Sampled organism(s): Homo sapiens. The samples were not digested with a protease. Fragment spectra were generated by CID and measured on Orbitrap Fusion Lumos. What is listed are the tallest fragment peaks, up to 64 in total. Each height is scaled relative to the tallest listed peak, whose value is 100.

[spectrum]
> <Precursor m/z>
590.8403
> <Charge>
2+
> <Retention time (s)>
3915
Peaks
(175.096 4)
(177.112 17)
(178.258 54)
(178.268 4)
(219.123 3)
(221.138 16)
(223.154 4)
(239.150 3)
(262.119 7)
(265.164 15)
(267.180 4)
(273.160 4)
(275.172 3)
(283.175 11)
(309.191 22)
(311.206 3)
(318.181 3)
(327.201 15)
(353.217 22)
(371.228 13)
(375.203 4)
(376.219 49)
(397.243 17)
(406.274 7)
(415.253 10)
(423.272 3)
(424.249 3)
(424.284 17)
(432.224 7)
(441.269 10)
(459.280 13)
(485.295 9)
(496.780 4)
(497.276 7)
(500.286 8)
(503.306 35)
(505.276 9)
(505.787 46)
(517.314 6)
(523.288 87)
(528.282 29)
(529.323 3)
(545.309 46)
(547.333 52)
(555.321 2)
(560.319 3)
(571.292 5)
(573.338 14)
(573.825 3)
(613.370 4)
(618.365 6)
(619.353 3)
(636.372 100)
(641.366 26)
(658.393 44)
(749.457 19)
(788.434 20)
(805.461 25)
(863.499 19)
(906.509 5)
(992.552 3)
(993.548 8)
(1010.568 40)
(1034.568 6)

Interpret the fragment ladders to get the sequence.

Neutral mass 1179.666 Da (precursor m/z 590.8403, 2+).

The y ladder begins at 19.018 (water plus a proton) and is read from the C-terminus:
y2 275.172: +256.154 = possibly K + Q (order not shown)
y3 376.219: +101.047 = T
y4 523.288: +147.069 = F
y5 636.372: +113.084 = L/I
y6 749.457: +113.085 = L/I
y7 863.499: +114.042 = N
y8 1010.568: +147.069 = F
Delta (MH+ - last y): 170.11 = possibly A + V, or G + L/I (order not shown)

b series from the N-terminal end, starting value H+ (1.007):
b ion 318.181: +317.174 = residues not identified by this step
b ion 432.224: +114.043 = N
b ion 545.309: +113.085 = L/I
b ion 658.393: +113.084 = L/I
b ion 805.461: +147.068 = F
b ion 906.509: +101.048 = T
b ion 1034.568: +128.059 = Q
Last b ion to whole peptide (MH+, less water): 128.09 = K

Putting the steps together: [170.11 Da]FNLLFTQK. This is not a full sequence. Mass does not tell L from I, so L stands for either.

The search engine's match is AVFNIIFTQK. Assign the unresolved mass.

AV weighs 170.106, for the gap of 170.11.
The whole peptide comes to 1179.665 Da, against 1179.666 measured.

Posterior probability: 99%
Peak assignments: y5 at 636.37, y4 at 523.29, y3 at 376.22, y8++ at 505.79, b5 at 545.31, b6 at 658.39, y8 at 1010.57, b5-NH3 at 528.28, b6-NH3 at 641.37, b7 at 805.46, b7-NH3 at 788.43, y6 at 749.46, y7 at 863.50, y4-H2O at 505.28, y8-NH3 at 993.55, int FN at 262.12, y8-NH3++ at 497.28, b4 at 432.22, a5 at 517.31, b9 at 1034.57, y5-H2O at 618.37, b8 at 906.51, y8-H2O++ at 496.78, int FNI at 375.20, b3 at 318.18, y8-H2O at 992.55, y2 at 275.17, y9++ at 555.32